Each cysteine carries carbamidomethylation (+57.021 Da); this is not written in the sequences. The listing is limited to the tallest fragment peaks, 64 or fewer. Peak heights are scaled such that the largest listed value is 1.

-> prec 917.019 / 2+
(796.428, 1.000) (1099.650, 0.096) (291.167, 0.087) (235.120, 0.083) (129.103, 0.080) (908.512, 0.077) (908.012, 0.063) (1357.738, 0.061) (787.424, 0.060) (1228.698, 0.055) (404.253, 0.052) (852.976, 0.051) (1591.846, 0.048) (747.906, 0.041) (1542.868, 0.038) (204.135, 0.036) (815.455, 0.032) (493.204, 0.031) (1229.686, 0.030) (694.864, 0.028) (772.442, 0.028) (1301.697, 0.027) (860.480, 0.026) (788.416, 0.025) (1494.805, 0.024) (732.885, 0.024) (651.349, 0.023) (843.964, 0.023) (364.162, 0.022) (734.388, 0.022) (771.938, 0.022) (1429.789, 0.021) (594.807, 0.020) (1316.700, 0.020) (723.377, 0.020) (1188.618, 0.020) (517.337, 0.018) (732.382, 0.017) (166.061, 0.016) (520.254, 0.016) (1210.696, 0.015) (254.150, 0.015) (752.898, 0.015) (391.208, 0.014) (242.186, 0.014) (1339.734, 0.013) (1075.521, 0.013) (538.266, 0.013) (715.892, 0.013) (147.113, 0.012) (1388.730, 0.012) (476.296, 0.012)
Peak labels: y1-H2O (129.103), y1 (147.113), y2 (204.135), internal PH (235.120), b2 (242.186), y3 (291.167), internal PHE (364.162), y4 (404.253), b4 (476.296), internal PHEE (493.204), y5 (517.337), b6 (734.388), y13²⁺ (747.906), b13²⁺ (771.938), b13²⁺+i (772.442), y14-H2O²⁺ (787.424), y14²⁺ (796.428), b14²⁺ (815.455), b15²⁺ (843.964), y15²⁺ (860.480), parent-H2O²⁺ (908.012), parent-NH3²⁺ (908.512), y10 (1099.650), y11-H2O (1210.696), y11 (1228.698), b11 (1316.700), y12-H2O (1339.734), y12 (1357.738), b12 (1429.789), y13 (1494.805), b13 (1542.868), y14 (1591.846)
Sequences that fit:
  LKPHEEPLRSEILSGK, probability 0.99
Mods: none
Calculated mass: 1832.0156 Da
Bonds covered: 11 of 15
Protein: Tyrosine-protein phosphatase non-receptor type 9 (PTPN9, P43378)
Protein's organism: Homo sapiens
Observed mass: 1832.023 Da
Order taken from the database: P7-E11

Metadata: Sample species: Homo sapiens. The protease used was trypsin. Fragmentation was done with HCD.